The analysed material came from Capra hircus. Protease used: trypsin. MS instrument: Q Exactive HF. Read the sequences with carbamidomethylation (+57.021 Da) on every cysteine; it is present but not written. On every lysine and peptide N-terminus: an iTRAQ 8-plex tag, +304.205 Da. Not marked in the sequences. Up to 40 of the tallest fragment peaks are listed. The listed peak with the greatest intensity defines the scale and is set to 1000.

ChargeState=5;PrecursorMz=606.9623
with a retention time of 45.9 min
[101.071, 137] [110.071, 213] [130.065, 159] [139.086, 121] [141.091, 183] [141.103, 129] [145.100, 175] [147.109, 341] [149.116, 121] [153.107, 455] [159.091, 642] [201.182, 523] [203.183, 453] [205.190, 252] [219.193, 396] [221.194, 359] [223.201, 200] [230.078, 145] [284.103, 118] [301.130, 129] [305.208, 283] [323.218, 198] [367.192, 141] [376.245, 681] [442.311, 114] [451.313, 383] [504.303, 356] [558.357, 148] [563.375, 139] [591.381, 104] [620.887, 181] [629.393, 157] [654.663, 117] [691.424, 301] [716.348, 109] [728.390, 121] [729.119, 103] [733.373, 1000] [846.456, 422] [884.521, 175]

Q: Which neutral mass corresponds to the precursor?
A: The value is 3029.775 Da, the product of (m/z − 1.00728) and 5.

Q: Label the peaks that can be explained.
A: 101.071 [immonium Q], 159.091 [immonium W], 301.130 [WN internal], 305.208 [whole tag], 376.245 [b1], 442.311 [y2++], 451.313 [y1], 504.303 [b2], 558.357 [y6+++], 563.375 [y4++], 591.381 [y7+++], 620.887 [y5++], 629.393 [y8+++], 691.424 [y9+++], 716.348 [b4-NH3], 729.119 [y10+++], 733.373 [b4], 846.456 [b5]

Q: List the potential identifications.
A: AQNDLIWNVKDELKK [very high]

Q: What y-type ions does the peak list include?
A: y1, y2, y4, y5, y6, y7, y8, y9 and y10.

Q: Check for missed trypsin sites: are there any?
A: 2; cleavage was missed after K10 and K14.

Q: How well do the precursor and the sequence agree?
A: The calculated m/z comes out at 606.9662, for an error of -6.5 ppm.

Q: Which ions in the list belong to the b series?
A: b1, b2, b4 and b5.